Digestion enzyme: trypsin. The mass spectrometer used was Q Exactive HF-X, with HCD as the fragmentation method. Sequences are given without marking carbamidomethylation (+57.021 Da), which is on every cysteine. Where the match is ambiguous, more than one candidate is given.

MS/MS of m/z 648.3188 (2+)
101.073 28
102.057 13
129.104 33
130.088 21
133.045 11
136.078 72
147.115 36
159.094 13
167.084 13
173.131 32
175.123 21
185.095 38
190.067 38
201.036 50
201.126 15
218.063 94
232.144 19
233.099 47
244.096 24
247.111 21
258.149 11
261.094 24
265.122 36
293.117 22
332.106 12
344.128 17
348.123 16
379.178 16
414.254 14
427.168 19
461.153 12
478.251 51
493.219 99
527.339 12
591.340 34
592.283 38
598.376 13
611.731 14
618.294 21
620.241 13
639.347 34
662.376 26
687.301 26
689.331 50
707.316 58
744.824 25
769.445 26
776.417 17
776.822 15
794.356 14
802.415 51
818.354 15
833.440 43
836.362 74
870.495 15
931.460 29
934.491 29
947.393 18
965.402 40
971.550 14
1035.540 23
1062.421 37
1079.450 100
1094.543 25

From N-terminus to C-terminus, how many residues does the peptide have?
Length: 12 residues.

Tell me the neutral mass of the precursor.
The expression (m/z − 1.00728) × 2 evaluates to 1294.623 Da.

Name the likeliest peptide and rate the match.
  EMTTGNAIVM[Oxidation]GR (high)

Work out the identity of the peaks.
102.057 is a1; 175.123 is y1; 232.144 is y2; 233.099 is a2; 261.094 is b2; 379.178 is y3; 414.254 is y4-CH4SO; 478.251 is y4; 527.339 is y5-CH4SO; 591.340 is y5; 598.376 is y6-CH4SO; 662.376 is y6; 769.445 is y8-CH4SO; 776.417 is y7; 833.440 is y8; 870.495 is y9-CH4SO; 934.491 is y9; 1035.540 is y10

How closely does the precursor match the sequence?
Expected m/z 648.3078; deviation +17.0 ppm.